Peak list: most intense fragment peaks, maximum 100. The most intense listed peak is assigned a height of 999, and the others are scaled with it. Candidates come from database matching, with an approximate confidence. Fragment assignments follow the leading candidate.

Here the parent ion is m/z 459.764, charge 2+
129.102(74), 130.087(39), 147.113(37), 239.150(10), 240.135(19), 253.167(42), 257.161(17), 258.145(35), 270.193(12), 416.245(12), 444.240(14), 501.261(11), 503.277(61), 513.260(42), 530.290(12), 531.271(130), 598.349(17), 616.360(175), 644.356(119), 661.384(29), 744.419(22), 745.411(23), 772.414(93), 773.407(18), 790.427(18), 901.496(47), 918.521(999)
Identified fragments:
129.102 → y(1)-H2O
130.087 → y(1)-NH3
147.113 → y(1)
253.167 → b(2)-NH3
257.161 → y(2)-H2O
258.145 → y(2)-NH3
270.193 → b(2)
416.245 → a(4)
444.240 → b(4)
503.277 → a(5)
513.260 → b(5)-H2O
531.271 → b(5)
616.360 → a(6)
644.356 → b(6)
744.419 → a(7)
772.414 → b(7)
918.521 → parent
Peptide candidates:
- LRCASIQK, 0.98
Theoretical neutral mass: 917.5117 Da; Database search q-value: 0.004; Neutral mass: 917.513 Da; Residues the ladder does not order: L1-R2, C3-A4

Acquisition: The digesting enzyme was trypsin. The instrument in this experiment was Q Exactive.